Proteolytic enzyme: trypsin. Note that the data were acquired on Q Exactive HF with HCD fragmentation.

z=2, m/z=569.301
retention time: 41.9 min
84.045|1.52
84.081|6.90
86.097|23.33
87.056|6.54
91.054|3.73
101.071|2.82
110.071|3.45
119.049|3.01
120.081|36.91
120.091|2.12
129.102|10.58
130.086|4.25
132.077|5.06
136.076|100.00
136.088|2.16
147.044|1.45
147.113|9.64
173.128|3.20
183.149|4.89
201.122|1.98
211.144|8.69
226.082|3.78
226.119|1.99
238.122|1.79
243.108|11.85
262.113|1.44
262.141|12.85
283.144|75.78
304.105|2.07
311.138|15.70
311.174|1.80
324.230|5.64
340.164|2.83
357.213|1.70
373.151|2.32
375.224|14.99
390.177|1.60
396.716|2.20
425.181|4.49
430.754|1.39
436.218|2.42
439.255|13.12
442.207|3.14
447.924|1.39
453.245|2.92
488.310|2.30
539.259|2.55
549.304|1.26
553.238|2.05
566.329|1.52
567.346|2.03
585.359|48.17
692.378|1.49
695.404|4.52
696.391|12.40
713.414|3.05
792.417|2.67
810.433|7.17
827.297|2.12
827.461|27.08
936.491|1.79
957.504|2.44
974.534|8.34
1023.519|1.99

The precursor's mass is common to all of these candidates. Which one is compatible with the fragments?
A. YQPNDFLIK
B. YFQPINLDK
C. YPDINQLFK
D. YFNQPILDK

D
Matched b and y ions: 2 for A, 6 for B, 2 for C and 12 for D.

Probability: 99%
Fragment assignments:
- 136.076: immonium Y
- 283.144: a2
- 585.359: y5
- 120.081: immonium F
- 827.461: y7
- 86.097: immonium L/I
- 311.138: b2
- 375.224: y3
- 439.255: internal PILD
- 262.141: y2
- 696.391: y6-NH3
- 243.108: internal NQ
- 129.102: y1-H2O
- 147.113: y1
- 211.144: internal PI
- 974.534: y8
- 810.433: y7-NH3
- 84.081: immonium K-NH3
- 87.056: immonium N
- 324.230: internal PIL
- 183.149: internal PI-CO
- 695.404: y6-H2O
- 425.181: b3
- 130.086: y1-NH3
- 713.414: y6
- 453.245: internal NQPI
- 340.164: internal NQP
- 101.071: immonium Q
- 957.504: y8-NH3
- 488.310: y4
- 553.238: b4
- 567.346: y5-H2O
- 226.119: internal QP
- 357.213: y6++
- 390.177: internal FNQ
- 84.045: immonium Q-NH3